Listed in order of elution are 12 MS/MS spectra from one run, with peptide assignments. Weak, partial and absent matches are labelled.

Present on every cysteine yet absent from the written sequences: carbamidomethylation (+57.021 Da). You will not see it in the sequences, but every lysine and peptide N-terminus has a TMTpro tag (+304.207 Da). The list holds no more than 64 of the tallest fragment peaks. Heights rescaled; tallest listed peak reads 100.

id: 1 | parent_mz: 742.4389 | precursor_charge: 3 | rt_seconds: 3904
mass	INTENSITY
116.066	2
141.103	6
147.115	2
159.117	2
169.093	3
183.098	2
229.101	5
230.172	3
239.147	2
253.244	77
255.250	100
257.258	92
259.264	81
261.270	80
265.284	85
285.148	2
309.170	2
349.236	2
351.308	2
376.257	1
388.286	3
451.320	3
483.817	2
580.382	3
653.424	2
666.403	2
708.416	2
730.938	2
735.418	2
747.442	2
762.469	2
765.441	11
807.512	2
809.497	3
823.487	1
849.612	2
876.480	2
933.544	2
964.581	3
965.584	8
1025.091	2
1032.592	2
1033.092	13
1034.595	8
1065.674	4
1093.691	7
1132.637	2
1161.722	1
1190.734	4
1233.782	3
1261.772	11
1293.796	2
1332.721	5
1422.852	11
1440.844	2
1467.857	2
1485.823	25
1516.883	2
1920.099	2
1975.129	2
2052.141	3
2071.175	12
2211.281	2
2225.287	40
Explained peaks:
m/z 451.320: y1
m/z 708.416: y3
m/z 765.441: y4
m/z 1132.637: y8
m/z 1093.691: b4
m/z 1190.734: b5
m/z 1261.772: b6
m/z 730.938: b8++
m/z 823.487: b10++
m/z 876.480: y5-NH3
m/z 1233.782: a6
Call: KLDQPAAQGQEK
Match confidence: strong
Formula: C79[13C]21H168N20[15N]6O29 | Theoretical neutral mass: 2224.2997 Da | Order not fixed by the main ion series: K1-Q4, A7-Q8

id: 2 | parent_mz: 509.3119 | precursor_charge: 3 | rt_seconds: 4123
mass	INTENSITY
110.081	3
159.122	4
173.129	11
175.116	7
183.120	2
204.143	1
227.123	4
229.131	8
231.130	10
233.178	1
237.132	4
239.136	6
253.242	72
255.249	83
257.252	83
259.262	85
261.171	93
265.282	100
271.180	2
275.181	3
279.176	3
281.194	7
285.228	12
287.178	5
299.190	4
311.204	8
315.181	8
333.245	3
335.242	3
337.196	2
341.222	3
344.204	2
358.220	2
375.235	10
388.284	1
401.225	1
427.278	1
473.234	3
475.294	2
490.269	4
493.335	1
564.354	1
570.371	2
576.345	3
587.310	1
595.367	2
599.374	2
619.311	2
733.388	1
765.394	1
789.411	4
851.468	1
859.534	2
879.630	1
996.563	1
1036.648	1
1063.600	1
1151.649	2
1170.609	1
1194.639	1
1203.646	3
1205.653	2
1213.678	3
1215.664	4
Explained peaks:
m/z 175.116: y1
m/z 375.235: y3
m/z 490.269: y4
m/z 619.311: y5
m/z 789.411: y7
m/z 1036.648: b4
m/z 576.345: b5++
m/z 271.180: y2-NH3
m/z 473.234: y4-NH3
m/z 879.630: a3
Call: KGIEDSLR
Match confidence: strong
Formula: C54[13C]14H118N14[15N]4O20 | Theoretical neutral mass: 1524.9121 Da | Order not fixed by the main ion series: G2-I3, S6-L7

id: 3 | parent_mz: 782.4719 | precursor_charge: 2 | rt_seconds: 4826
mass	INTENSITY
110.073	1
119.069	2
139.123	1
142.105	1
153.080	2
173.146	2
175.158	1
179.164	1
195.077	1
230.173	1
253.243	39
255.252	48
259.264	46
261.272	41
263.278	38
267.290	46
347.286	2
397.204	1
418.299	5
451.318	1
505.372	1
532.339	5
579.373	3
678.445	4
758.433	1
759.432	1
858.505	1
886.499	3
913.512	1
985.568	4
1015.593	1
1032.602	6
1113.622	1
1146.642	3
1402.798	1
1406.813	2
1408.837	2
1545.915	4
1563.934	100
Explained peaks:
m/z 451.318: y1
m/z 579.373: y2
m/z 678.445: y3
m/z 1032.602: y6
m/z 1146.642: y7
m/z 418.299: b1
m/z 532.339: b2
m/z 758.433: b4
m/z 886.499: b5
m/z 985.568: b6
m/z 1113.622: b7
m/z 858.505: a5
m/z 1563.934: precursor
Call: LNPEQVQK
Match confidence: strong
Formula: C57[13C]14H120N14[15N]4O20 | Theoretical neutral mass: 1562.9277 Da | Order not fixed by the main ion series: P3-E4

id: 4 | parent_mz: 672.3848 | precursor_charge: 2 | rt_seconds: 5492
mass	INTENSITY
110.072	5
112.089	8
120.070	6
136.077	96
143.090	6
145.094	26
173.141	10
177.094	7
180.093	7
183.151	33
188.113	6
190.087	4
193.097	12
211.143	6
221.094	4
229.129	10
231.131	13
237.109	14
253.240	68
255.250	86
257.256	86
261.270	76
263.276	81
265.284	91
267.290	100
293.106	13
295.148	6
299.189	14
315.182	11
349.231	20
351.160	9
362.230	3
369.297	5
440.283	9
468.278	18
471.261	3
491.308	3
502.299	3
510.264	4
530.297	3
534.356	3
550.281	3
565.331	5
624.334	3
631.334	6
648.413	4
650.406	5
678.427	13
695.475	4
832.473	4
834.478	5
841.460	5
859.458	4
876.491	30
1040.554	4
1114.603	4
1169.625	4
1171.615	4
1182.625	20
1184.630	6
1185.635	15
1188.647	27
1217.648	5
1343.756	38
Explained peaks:
m/z 510.264: y4
m/z 876.491: y8
m/z 468.278: b1
m/z 565.331: b2
m/z 678.427: b3
m/z 229.129: y2-NH3
m/z 859.458: y8-NH3
m/z 440.283: a1
m/z 1343.756: precursor
m/z 136.077: imm Y
Call: YPIVGYTAR
Match confidence: strong
Formula: C57[13C]7H99N13[15N]2O16 | Theoretical neutral mass: 1342.7570 Da | Order not fixed by the main ion series: V4-G5, Y6-R9

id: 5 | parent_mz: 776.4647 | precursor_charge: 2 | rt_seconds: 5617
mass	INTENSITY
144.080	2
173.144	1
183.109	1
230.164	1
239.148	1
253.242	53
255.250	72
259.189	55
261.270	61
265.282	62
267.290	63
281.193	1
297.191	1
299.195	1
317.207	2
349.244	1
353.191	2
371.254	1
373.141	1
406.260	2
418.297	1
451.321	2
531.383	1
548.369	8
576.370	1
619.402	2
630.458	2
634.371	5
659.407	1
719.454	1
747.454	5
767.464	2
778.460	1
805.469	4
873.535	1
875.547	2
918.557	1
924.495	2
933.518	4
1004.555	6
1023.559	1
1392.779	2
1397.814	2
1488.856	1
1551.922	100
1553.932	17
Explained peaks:
m/z 451.321: y1
m/z 548.369: y2
m/z 619.402: y3
m/z 805.469: y5
m/z 418.297: b1
m/z 747.454: b4
m/z 933.518: b6
m/z 1004.555: b7
m/z 659.407: y4-NH3
m/z 767.464: precursor-H2O++
m/z 1551.922: precursor
Call: IETVEGAPK
Match confidence: strong
Formula: C57[13C]14H120N12[15N]4O21 | Theoretical neutral mass: 1550.9165 Da | Order not fixed by the main ion series: E2-V4, E5-G6

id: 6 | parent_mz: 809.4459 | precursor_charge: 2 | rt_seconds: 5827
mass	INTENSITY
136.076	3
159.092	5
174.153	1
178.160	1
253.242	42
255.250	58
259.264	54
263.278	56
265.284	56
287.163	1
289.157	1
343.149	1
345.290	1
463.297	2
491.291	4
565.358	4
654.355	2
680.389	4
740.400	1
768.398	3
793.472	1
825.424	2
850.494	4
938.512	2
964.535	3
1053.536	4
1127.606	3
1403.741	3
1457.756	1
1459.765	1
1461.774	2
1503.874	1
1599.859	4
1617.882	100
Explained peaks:
m/z 565.358: y2
m/z 680.389: y3
m/z 793.472: y4
m/z 850.494: y5
m/z 964.535: y6
m/z 1127.606: y7
m/z 491.291: b1
m/z 654.355: b2
m/z 768.398: b3
m/z 825.424: b4
m/z 938.512: b5
m/z 1053.536: b6
m/z 463.297: a1
m/z 740.400: a3
m/z 1617.882: precursor
m/z 136.076: imm Y
m/z 159.092: imm W
Call: WYNGIDNK
Match confidence: strong
Formula: C62[13C]14H114N14[15N]4O20 | Theoretical neutral mass: 1616.8808 Da | Order not fixed by the main ion series: N7-K8

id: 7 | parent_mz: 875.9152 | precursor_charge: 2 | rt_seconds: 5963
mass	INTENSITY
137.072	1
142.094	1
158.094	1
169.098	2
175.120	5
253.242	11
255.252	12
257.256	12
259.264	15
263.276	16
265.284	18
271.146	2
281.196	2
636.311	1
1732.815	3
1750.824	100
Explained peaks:
m/z 175.120: y1
m/z 636.311: b3
m/z 158.094: y1-NH3
m/z 1750.824: precursor
Call: SEDYSLPAYMDR
Match confidence: weak

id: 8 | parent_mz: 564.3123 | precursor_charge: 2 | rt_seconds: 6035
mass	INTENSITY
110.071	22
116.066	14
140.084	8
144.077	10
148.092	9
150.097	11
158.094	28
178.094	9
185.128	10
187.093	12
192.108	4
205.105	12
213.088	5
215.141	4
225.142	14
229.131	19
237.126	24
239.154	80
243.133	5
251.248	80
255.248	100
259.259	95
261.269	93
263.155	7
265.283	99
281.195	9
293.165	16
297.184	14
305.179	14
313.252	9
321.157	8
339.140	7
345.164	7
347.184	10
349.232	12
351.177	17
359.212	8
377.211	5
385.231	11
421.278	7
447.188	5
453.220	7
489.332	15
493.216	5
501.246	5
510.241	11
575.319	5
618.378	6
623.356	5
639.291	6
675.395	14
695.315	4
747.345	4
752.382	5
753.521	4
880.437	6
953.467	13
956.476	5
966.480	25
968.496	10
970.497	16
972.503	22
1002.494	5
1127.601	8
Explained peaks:
m/z 453.220: y3
m/z 510.241: y4
m/z 639.291: y5
m/z 752.382: y6
m/z 489.332: b2
m/z 618.378: b3
m/z 675.395: b4
m/z 158.094: y1-NH3
m/z 493.216: y4-NH3
Call: ALEGMFR
Match confidence: strong
Formula: C44[13C]7H83N11[15N]2O13S | Theoretical neutral mass: 1126.6130 Da | Order not fixed by the main ion series: M5-R7

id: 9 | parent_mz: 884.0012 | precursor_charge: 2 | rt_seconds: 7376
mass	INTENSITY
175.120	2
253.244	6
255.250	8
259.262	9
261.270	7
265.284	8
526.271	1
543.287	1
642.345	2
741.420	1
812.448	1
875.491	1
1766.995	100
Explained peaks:
m/z 175.120: y1
m/z 543.287: y5
m/z 642.345: b3
m/z 741.420: b4
m/z 812.448: b5
m/z 526.271: y5-NH3
m/z 875.491: precursor-NH3++
m/z 1766.995: precursor
Call: SYSVALLSVPEAAR
Match confidence: strong
Formula: C73[13C]7H132N18[15N]2O24 | Theoretical neutral mass: 1765.9899 Da | Order not fixed by the main ion series: S1-S3, L6-V9, P10-A13

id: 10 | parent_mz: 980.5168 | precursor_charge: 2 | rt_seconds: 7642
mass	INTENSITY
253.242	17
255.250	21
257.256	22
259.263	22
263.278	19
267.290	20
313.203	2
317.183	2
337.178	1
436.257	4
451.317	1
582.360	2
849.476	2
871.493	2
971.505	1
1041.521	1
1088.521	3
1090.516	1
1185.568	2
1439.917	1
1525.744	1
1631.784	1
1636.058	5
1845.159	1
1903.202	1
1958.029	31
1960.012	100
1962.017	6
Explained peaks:
m/z 451.317: y1
m/z 582.360: y2
m/z 1041.521: y6
m/z 436.257: b1
m/z 971.505: precursor-H2O++
m/z 1960.012: precursor
Call: MPWSITENDMK
Match confidence: strong
Formula: C74[13C]14H140N16[15N]4O25S2 | Theoretical neutral mass: 1959.0091 Da | Order not fixed by the main ion series: P2-I5, T6-D9

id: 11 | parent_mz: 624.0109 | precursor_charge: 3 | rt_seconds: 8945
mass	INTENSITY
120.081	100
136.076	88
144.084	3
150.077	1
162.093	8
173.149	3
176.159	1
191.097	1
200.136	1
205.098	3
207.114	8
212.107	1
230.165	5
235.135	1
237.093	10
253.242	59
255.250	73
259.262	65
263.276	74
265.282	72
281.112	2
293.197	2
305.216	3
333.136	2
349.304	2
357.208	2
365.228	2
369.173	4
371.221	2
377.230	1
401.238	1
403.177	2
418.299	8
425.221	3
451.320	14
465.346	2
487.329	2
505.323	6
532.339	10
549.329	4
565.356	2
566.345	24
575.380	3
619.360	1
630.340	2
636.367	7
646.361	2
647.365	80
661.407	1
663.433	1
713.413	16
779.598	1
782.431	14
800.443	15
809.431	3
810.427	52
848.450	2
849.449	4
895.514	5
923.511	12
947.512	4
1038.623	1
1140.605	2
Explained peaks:
m/z 451.320: y1
m/z 566.345: y2
m/z 713.413: y3
m/z 357.208: y3++
m/z 800.443: y4
m/z 947.512: y5
m/z 418.299: b1
m/z 532.339: b2
m/z 647.365: b3
m/z 810.427: b4
m/z 923.511: b5
m/z 782.431: y4-H2O
m/z 630.340: b3-NH3
m/z 895.514: a5
m/z 120.081: imm F
m/z 136.076: imm Y
Call: LNDYIFSFDK
Match confidence: very strong
Formula: C76[13C]14H134N14[15N]4O24 | Theoretical neutral mass: 1869.0169 Da | Order not fixed by the main ion series: none

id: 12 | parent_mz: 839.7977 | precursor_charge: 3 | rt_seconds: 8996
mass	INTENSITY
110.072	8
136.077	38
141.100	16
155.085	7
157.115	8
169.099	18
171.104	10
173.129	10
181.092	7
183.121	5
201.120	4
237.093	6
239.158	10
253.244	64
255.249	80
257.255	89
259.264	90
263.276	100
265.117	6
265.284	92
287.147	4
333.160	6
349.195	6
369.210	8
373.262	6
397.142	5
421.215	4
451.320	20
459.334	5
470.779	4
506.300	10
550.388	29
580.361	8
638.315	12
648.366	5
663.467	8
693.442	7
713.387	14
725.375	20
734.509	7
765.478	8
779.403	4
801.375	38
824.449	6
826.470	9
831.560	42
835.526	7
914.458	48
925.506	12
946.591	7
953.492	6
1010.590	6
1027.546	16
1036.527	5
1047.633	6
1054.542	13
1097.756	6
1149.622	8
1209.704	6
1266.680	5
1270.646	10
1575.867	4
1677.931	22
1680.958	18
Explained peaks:
m/z 451.320: y1
m/z 550.388: y2
m/z 663.467: y3
m/z 734.509: y4
m/z 831.560: y5
m/z 946.591: y6
m/z 1047.633: y7
m/z 638.315: b3
m/z 801.375: b4
m/z 914.458: b5
m/z 1027.546: b6
m/z 1270.646: b8
m/z 136.077: imm Y
Call: SDMYILNESLTDPAIVK
Match confidence: very strong
Formula: C100[13C]14H187N21[15N]4O35S | Theoretical neutral mass: 2516.3693 Da | Order not fixed by the main ion series: S1-M3, N7-E8, S9-L10

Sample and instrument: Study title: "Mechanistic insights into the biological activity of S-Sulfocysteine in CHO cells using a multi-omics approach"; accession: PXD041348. Sample: Cricetulus griseus. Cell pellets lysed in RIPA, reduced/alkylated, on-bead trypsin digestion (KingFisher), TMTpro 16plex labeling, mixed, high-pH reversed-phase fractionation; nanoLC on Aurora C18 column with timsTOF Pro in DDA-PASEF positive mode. Experimental condition: run type: fraction series; strain: CHO-K1 GS; material: cells; extract: tryptic peptides, high pH reversed-phase fraction; fraction: fraction 3. Digestion was done with trypsin. Instrument of acquisition: timsTOF Pro.